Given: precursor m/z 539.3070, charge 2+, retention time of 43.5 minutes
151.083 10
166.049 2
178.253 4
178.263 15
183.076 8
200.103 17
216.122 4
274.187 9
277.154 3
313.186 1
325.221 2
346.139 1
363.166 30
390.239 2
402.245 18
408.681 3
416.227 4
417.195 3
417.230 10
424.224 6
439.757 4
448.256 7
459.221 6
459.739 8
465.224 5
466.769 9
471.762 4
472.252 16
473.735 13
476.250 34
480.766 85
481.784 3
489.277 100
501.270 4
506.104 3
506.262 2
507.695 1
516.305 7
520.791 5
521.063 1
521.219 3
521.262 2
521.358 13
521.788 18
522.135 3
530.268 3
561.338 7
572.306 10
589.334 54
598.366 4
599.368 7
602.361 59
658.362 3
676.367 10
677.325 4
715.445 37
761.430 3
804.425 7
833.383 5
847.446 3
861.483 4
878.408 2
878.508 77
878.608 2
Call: AQYLISQRV
Match probability: 0.99
Modifications: none
Elemental formula: C48H80N14O14
Theoretical neutral mass: 1076.5978 Da
Mass error: +1.5 ppm
Intensity explained: 76%
Cleavages seen: 7 of 8
Organism: Homo sapiens
Measured neutral mass: 1076.599 Da
Assigned peaks: 274.187: y2, 402.245: y3, 489.277: y4, 602.361: y5, 715.445: y6, 878.508: y7, 439.757: y7(2+), 200.103: b2, 363.166: b3, 476.250: b4, 589.334: b5, 676.367: b6, 804.425: b7, 480.766: b8(2+), 472.252: y4-17, 861.483: y7-17, 183.076: b2-17, 346.139: b3-17, 459.221: b4-17, 572.306: b5-17, 658.362: b6-18, 471.762: b8-18(2+), 448.256: a4, 561.338: a5, 277.154: internal YL, 390.239: internal YLI

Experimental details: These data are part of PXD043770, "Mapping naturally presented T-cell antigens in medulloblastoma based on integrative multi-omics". Sample organism: Homo sapiens. Sample conditions: material: brain tumor tissue; clinical group: medulloblastoma; extract: HLA class I immunoprecipitation (W6/32). The analysis was done without digesting the sample with a protease. The spectra come from Orbitrap Fusion Lumos, and fragmentation was by CID.